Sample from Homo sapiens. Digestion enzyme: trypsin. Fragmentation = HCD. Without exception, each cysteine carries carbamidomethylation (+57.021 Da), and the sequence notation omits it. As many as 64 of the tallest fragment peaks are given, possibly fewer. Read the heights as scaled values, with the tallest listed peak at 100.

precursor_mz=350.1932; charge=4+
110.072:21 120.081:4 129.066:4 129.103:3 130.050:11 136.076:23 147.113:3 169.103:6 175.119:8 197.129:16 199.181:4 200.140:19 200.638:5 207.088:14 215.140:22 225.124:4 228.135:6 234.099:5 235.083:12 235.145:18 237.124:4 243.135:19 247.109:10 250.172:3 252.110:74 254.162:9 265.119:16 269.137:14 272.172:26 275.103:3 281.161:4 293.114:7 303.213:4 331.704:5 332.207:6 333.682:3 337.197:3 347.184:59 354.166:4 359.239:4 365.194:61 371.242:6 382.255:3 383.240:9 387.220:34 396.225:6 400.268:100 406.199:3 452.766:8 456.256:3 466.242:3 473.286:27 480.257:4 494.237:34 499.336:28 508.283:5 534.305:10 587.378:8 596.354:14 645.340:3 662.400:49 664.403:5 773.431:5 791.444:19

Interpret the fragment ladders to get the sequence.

For precursor m/z 350.1932 and charge 4+: neutral mass 1396.744 Da.

y ladder from the C-terminus, baseline water + proton = 19.018:
y1 147.113: +128.095 = K
y2 303.213: +156.100 = R
y3 400.268: +97.055 = P
y4 499.336: +99.068 = V
y5 662.400: +163.064 = Y
y6 791.444: +129.044 = E
Subtracting the last y ion from MH+: 606.31 = a stretch that the mass alone does not identify

b series, reading in from the N-terminus, initial value a proton (1.007):
b2 252.110: +251.103 = tentatively H + N, order unknown
b3 365.194: +113.084 = L/I
b4 494.237: +129.043 = E

Across the two ladders, b 494.237 to the complement of y 791.444: 113.08 = L/I

Together the steps give (251.103 Da)LELEYVPRK, with each open stretch written as its mass. L = Leu or Ile.

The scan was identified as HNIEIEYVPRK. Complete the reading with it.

251.103 = HN (calculated 251.102)
The peptide's calculated mass is 1396.746 Da.

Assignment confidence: 0.99
Peak identities:
m/z 110.072: immonium H
m/z 129.103: y1-H2O
m/z 136.076: immonium Y
m/z 147.113: y1
m/z 197.129: internal-VP
m/z 200.140: internal-NI-CO
m/z 200.638: y3²⁺
m/z 215.140: internal-IE-CO
m/z 225.124: internal-IE-H2O
m/z 228.135: internal-NI
m/z 234.099: b2-H2O
m/z 235.083: b2-NH3
m/z 243.135: internal-IE
m/z 250.172: y4²⁺
m/z 252.110: b2
m/z 254.162: internal-PR
m/z 265.119: internal-EY-CO
m/z 275.103: internal-EY-H2O
m/z 293.114: internal-EY
m/z 303.213: y2
m/z 331.704: y5²⁺
m/z 337.197: a3
m/z 347.184: b3-H2O
m/z 365.194: b3
m/z 382.255: y3-H2O
m/z 383.240: y3-NH3
m/z 387.220: y6-H2O²⁺
m/z 396.225: y6²⁺
m/z 400.268: y3
m/z 406.199: internal-IEY
m/z 452.766: y7²⁺
m/z 466.242: a4
m/z 494.237: b4
m/z 499.336: y4
m/z 508.283: y8-H2O²⁺
m/z 662.400: y5
m/z 773.431: y6-H2O
m/z 791.444: y6